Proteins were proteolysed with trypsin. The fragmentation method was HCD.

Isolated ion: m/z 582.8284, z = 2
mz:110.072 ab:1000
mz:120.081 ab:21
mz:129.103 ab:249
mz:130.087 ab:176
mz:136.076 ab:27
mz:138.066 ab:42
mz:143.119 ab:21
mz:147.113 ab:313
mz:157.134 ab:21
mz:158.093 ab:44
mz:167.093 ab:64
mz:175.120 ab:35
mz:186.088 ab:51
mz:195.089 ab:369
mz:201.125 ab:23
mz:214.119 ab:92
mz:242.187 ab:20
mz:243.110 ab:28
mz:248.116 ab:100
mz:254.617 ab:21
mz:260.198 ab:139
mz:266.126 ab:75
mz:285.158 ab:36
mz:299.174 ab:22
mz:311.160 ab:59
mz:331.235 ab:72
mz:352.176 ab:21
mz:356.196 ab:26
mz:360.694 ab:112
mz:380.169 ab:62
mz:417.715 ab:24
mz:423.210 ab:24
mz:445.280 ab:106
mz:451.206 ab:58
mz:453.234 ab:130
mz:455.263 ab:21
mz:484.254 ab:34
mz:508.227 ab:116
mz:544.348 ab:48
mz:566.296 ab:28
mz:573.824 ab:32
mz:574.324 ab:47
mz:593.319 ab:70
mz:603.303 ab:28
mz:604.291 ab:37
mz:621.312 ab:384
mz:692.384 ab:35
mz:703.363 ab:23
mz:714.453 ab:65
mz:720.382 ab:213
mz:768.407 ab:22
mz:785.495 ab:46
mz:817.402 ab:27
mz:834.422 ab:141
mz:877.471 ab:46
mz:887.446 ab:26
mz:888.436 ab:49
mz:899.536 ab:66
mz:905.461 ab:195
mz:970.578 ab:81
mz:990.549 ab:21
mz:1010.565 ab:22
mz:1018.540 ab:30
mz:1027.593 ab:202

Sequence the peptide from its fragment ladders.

Precursor: m/z 582.8284; charge: 2+; neutral mass: 1163.642 Da.

y ladder (C-terminus first), start = water + proton (19.018):
y1 147.113: +128.095 = K
y2 260.198: +113.085 = L/I
y3 331.235: +71.037 = A
y4 445.280: +114.045 = N
y5 544.348: +99.068 = V
y7 714.453: +170.105 = a mass that would fit A + V, or G + L/I
y8 785.495: +71.042 = A
y9 899.536: +114.041 = N
y10 970.578: +71.042 = A
y11 1027.593: +57.015 = G
How far from the last y ion to MH+? 137.06 = H

Here is the b series, read from the N-terminus and starting from a proton (1.007):
b2 195.089: +194.082 = a mass that would fit G + H
b3 266.126: +71.037 = A
b4 380.169: +114.043 = N
b5 451.206: +71.037 = A
b6 508.227: +57.021 = G
b7 621.312: +113.085 = L/I
b8 720.382: +99.070 = V
b9 834.422: +114.040 = N
b10 905.461: +71.039 = A
b11 1018.540: +113.079 = L/I
MH+ minus water minus the last b ion: 128.10 = K

HGANAGLVNALK is the matched peptide, and its calculated mass is 1163.641 Da. These steps cannot tell L from I.

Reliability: secure
Peak labels:
* 147.113 = y1
* 260.198 = y2
* 331.235 = y3
* 445.280 = y4
* 544.348 = y5
* 714.453 = y7
* 785.495 = y8
* 899.536 = y9
* 970.578 = y10
* 1027.593 = y11
* 195.089 = b2
* 266.126 = b3
* 380.169 = b4
* 451.206 = b5
* 508.227 = b6
* 254.617 = b6++
* 621.312 = b7
* 311.160 = b7++
* 720.382 = b8
* 360.694 = b8++
* 834.422 = b9
* 417.715 = b9++
* 905.461 = b10
* 453.234 = b10++
* 1018.540 = b11
* 129.103 = y1-H2O
* 130.087 = y1-NH3
* 242.187 = y2-H2O
* 1010.565 = y11-NH3
* 248.116 = b3-H2O
* 603.303 = b7-H2O
* 604.291 = b7-NH3
* 817.402 = b9-NH3
* 887.446 = b10-H2O
* 888.436 = b10-NH3
* 167.093 = a2
* 352.176 = a4
* 423.210 = a5
* 593.319 = a7
* 692.384 = a8
* 877.471 = a10
* 990.549 = a11
* 573.824 = p-H2O++
* 158.093 = internal-AN-CO
* 186.088 = internal-AN
* 214.119 = internal-VN
* 243.110 = internal-GAN
* 285.158 = internal-VNA
* 299.174 = internal-NAL
* 356.196 = internal-NAGL
* 110.072 = Imm-H